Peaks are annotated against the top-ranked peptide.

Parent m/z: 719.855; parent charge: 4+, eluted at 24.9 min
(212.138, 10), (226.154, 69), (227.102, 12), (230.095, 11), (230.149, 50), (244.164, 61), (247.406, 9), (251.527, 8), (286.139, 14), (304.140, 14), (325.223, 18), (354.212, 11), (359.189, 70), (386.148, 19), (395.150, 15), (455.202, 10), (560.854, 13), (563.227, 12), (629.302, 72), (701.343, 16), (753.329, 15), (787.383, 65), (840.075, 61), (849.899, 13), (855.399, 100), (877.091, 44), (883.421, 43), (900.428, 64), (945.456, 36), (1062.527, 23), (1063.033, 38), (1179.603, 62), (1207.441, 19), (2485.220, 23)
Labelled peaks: 855.399 y7+, 629.302 y5+, 359.189 b3+, 226.154 y2-H2O+, 787.383 y13++, 900.428 y15++, 1179.603 y10+, 840.075 y21+++, 244.164 y2+, 230.149 b2+, 1063.033 y18++ isotope, 1062.527 y18++, 386.148 internal PC[Carbamidomethyl]Q, 325.223 internal PKV, 395.150 internal PC[Carbamidomethyl]H, 753.329 b6+, 227.102 internal EP, 354.212 y3-H2O+, 212.138 b2-H2O+
Rank 1: TKEPC[Carbamidomethyl]HPKVPEPC[Carbamidomethyl]HPKVPEPC[Carbamidomethyl]QPK
ID confidence: 0.90
Mods: carbamidomethylation on C5, carbamidomethylation on C13 and carbamidomethylation on C21
Chemical formula: C125H198N36O36S3
Monoisotopic mass: 2875.3932 Da
Cleavages seen: 9 of 23
Precursor neutral mass: 2875.391 Da
Order not fixed by the main ion series: T1-K2, P4-H6, P7-V9, P10-E11, P12-H14, P15-V17, P18-E19, P20-Q22, P23-K24

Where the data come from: The sample originates from Homo sapiens. Recorded for this sample: material: urine; method: MStern blot, Q Exactive, 75 min gradient, DDA. The proteins were cleaved with trypsin. Fragmentation method: HCD.